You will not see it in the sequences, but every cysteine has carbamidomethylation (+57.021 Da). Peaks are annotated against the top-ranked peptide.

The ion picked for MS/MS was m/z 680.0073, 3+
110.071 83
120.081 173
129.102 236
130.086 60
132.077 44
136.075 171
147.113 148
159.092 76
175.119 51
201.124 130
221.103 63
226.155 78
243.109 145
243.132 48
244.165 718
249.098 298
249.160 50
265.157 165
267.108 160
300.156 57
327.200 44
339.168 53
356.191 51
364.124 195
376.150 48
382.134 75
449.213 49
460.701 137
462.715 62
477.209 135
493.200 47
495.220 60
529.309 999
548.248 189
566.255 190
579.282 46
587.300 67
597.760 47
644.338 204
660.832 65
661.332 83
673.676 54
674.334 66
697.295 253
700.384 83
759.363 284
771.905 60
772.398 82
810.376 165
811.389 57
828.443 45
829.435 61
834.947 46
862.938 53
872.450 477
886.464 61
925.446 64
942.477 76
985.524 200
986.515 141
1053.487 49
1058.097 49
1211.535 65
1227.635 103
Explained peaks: 110.071 (H immonium); 249.098 (b2-H2O); 267.108 (b2); 300.156 (internal DLA); 364.124 (b3-H2O); 382.134 (b3); 462.715 (b8++); 477.209 (b4-H2O); 495.220 (b4); 548.248 (b5-H2O); 566.255 (b5); 674.334 (precursor-NH3+++); 697.295 (b6); 772.398 (y14++); 810.376 (b7); 886.464 (y16++)
Shortlist:
  EHDLAMINQ(+0.98)LLDDPKLTA, medium, 75%
  EHDLAMIN(+0.98)QLLDDPKLTA, very low, 10%
Localization is not certain.

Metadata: Species: Homo sapiens. Fragmented by HCD.